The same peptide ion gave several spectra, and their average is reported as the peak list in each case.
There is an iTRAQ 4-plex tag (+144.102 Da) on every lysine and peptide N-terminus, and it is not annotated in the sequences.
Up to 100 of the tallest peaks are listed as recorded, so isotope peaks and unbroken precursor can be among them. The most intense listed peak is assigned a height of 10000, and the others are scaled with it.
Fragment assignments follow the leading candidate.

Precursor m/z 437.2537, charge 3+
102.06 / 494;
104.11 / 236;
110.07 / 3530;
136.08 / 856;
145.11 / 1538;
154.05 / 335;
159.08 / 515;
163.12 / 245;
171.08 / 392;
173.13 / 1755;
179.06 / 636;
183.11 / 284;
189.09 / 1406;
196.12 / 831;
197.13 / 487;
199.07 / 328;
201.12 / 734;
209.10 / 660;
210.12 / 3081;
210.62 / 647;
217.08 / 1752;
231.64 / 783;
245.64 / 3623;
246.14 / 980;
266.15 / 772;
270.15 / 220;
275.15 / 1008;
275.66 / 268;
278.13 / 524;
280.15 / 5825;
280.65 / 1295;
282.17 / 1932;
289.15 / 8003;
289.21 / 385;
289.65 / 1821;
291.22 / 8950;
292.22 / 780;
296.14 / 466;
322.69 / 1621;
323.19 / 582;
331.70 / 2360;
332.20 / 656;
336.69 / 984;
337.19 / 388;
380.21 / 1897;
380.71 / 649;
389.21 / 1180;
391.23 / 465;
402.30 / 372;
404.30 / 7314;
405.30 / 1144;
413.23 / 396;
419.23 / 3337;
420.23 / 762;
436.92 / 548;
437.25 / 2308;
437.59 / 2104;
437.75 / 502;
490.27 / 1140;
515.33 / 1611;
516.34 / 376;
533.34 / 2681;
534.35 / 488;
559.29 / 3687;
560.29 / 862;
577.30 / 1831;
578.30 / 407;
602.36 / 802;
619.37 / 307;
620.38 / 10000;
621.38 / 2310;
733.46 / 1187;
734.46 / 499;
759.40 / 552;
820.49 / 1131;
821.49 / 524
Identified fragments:
291.22 → y1 +K
404.30 → y2 +L
533.34 → y3 +E
620.38 → y4 +S
733.46 → y5 +I
820.49 → y6 +S
282.17 → b1 +H
419.23 → b2 +H
210.12 → b2++
490.27 → b3 +A
245.64 → b3++
577.30 → b4 +S
289.15 → b4++
389.21 → b6++ +IS
515.33 → y3-H2O
602.36 → y4-H2O
559.29 → b4-H2O
280.15 → b4-H2O++
336.69 → b5-H2O++
759.40 → b6-H2O
380.21 → b6-H2O++
391.23 → a2
437.25 → precursor+++
159.08 → int(AS)
173.13 → int(SI-CO)
183.11 → int(SI-H2O)
189.09 → int(SE-CO)
199.07 → int(SE-H2O)
201.12 → int(SI)
209.10 → int(HA)
217.08 → int(SE)
278.13 → int(HAS-H2O)
296.14 → int(HAS)
102.06 → E immonium
110.07 → H immonium
145.11 → intact tag
210.62 → b2++ isotope
246.14 → b3++ isotope
280.65 → b4-H2O++ isotope
289.65 → b4++ isotope
292.22 → y1 isotope
337.19 → b5-H2O++ isotope
380.71 → b6-H2O++ isotope
405.30 → y2 isotope
420.23 → b2 isotope
437.59 → precursor+++ isotope
516.34 → y3-H2O isotope
534.35 → y3 isotope
560.29 → b4-H2O isotope
578.30 → b4 isotope
621.38 → y4 isotope
734.46 → y5 isotope
821.49 → y6 isotope
Likeliest peptide: HHASISELK, 99%
Elemental formula: C52[13C]6H96N16[15N]2O16
Matched intensity: 87%
Backbone bonds with an ion: 8 of 8
Residues whose order the peaks leave open: none

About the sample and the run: Organism of origin: Plasmodium falciparum. Acquired with HCD fragmentation.